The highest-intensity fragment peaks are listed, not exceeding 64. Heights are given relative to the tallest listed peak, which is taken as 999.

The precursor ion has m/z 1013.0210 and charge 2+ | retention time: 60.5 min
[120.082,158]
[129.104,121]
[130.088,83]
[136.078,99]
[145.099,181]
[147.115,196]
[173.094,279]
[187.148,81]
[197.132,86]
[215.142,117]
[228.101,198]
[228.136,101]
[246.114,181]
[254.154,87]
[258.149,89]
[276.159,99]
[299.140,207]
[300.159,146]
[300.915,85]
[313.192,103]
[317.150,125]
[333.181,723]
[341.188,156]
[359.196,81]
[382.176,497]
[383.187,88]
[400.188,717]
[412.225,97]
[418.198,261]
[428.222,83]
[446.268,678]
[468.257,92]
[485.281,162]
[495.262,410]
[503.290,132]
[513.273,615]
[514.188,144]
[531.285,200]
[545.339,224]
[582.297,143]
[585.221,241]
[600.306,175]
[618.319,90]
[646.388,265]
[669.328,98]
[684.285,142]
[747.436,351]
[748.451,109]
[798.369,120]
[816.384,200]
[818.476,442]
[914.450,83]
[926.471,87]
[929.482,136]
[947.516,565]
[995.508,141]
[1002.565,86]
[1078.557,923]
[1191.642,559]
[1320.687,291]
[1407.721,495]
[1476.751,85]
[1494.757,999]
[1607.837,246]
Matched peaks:
- y(1)-H2O, 129.10
- y(1)-NH3, 130.09
- a(2), 145.10
- y(1), 147.12
- b(2), 173.09
- int TI-CO, 187.15
- int TI-H2O, 197.13
- int TI, 215.14
- int SGT-H2O, 228.10
- int SGT, 246.11
- y(2)-H2O, 258.15
- y(2), 276.16
- b(4)-H2O, 299.14
- int IGE, 300.16
- b(4), 317.15
- y(3), 333.18
- int SGTI, 359.20
- b(5)-H2O, 400.19
- b(5), 418.20
- y(4), 446.27
- a(6), 503.29
- b(6)-H2O, 513.27
- b(6), 531.29
- y(5), 545.34
- b(7)-H2O, 600.31
- b(7), 618.32
- y(6), 646.39
- y(7), 747.44
- b(9)-H2O, 816.38
- y(8), 818.48
- y(9), 947.52
- y(10), 1078.56
- y(11), 1191.64
- y(12), 1320.69
- y(13), 1407.72
- y(14)-H2O, 1476.75
- y(14), 1494.76
- y(15), 1607.84
Best match: TASGTISSEIMEATTVIGEK [0.99]
Mods: none | Calculated monoisotopic mass: 2023.9984 Da | Precursor mass error: +14.4 ppm | Bond coverage: 17 of 19 | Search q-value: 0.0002 | Taxon: Carnobacterium maltaromaticum | Order taken from the database: T1-A2, S3-G4

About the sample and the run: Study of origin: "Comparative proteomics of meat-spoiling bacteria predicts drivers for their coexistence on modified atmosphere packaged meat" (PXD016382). The sample: material: bacterial cells; medium: meat simulation medium; time: exponential growth phase. Digestion protease: trypsin. Setup: Q Exactive HF-X, HCD.